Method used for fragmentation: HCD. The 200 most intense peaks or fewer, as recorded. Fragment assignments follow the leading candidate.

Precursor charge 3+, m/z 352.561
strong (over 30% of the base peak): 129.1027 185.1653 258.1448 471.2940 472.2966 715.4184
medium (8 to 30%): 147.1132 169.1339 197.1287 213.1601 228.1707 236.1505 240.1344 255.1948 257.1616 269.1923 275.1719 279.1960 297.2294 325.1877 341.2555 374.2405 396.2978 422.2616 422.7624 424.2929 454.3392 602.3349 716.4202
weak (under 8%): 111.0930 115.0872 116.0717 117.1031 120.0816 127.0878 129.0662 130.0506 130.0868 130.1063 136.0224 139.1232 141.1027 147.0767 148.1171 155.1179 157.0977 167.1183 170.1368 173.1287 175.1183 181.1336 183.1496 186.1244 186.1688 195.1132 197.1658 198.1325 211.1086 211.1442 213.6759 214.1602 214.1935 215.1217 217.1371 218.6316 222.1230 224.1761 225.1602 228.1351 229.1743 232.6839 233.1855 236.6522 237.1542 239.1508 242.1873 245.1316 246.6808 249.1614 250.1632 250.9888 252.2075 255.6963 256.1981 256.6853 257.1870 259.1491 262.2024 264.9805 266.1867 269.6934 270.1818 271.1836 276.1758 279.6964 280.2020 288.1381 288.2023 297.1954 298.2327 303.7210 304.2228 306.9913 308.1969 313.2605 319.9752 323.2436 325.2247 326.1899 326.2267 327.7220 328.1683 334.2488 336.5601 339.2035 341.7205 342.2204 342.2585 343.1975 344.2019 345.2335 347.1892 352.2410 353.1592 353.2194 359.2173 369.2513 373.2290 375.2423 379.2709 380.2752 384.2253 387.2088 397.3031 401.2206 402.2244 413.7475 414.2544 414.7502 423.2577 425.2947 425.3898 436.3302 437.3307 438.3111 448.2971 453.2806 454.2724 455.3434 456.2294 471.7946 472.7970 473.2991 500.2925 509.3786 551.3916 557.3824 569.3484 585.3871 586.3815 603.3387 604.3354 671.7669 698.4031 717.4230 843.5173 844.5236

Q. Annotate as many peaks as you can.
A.
147.1132,y1
275.1719,y2
374.2405,y3
471.2940,y4
236.1505,y4++
602.3349,y5
715.4184,y6
843.5173,y7
422.2616,y7++
213.1601,b2
341.2555,b3
454.3392,b4
341.7205,b6++
129.1027,y1-H2O
130.0868,y1-NH3
257.1616,y2-H2O
258.1448,y2-NH3
453.2806,y4-H2O
413.7475,y7-NH3++
323.2436,b3-H2O
436.3302,b4-H2O
185.1653,a2
313.2605,a3
169.1339,int. PV-CO
197.1287,int. PV
214.1935,int. LK-CO
217.1371,int. IM-CO
228.1351,int. VQ
242.1873,int. LK
245.1316,int. IM
325.1877,int. PVQ
328.1683,int. MPV
373.2290,int. KIM
456.2294,int. MPVQ
130.1063,y1-H2O isotope
148.1171,y1 isotope
170.1368,int. PV-CO isotope
186.1688,a2 isotope
198.1325,int. PV isotope
236.6522,y4++ isotope
237.1542,y4++ 2nd isotope
259.1491,y2-NH3 isotope
276.1758,y2 isotope
326.1899,int. PVQ isotope
342.2585,b3 isotope
375.2423,y3 isotope
422.7624,y7++ isotope
437.3307,b4-H2O isotope
455.3434,b4 isotope
472.2966,y4 isotope
473.2991,y4 2nd isotope
603.3387,y5 isotope
716.4202,y6 isotope
717.4230,y6 2nd isotope
844.5236,y7 isotope

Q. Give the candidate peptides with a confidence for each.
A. VLKIMPVQK
Posterior probability: 99%

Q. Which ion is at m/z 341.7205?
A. Peak at m/z 341.7205, assigned b6++: the first 6 residues (VLKIMP), charge 2+.

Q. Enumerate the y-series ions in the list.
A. y1, y2, y3, y4, y5, y6 and y7.